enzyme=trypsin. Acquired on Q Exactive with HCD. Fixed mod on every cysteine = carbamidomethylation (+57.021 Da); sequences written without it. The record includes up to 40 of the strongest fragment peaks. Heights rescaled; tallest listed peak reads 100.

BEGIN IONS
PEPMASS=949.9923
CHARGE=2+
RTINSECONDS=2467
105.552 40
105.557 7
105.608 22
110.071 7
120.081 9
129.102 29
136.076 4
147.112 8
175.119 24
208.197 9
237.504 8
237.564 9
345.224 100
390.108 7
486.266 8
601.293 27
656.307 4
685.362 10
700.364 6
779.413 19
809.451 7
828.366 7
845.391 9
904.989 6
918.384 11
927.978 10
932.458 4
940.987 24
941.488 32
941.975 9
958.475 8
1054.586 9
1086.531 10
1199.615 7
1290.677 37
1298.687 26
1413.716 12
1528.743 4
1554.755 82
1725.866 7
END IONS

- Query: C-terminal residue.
  R, that is, arginine.

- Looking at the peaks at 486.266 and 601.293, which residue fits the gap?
  With a residue mass of 115.027, aspartate (D) matches the gap of 115.027.

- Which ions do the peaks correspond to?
  175.119 = y1 +R, 345.224 = y3 +GI, 685.362 = y7, 845.391 = y8 +C, 958.475 = y9 +I, 1086.531 = y10 +Q, 1199.615 = y11 +I, 1298.687 = y12 +V, 1413.716 = y13 +D, 1528.743 = y14 +D, 486.266 = b4, 601.293 = b5 +D, 700.364 = b6 +V, 1054.586 = b9 +IQI, 1554.755 = b14, 828.366 = y8-NH3, 940.987 = parent-H2O++, 941.488 = parent-H2O++ isotope

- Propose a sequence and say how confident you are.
  LTRDDVIQICGPADGIR
Certainty: 99%

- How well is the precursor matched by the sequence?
  m/z (calc) = 949.9913; error = +1.1 ppm.

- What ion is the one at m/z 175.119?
  m/z 175.119 corresponds to y1, i.e. the last residue (R), charge 1+.

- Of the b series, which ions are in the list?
  b4, b5, b6, b9 and b14.

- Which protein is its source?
  Alpha-globin transcription factor CP2 (TFCP2, Q12800), residues 360 to 376.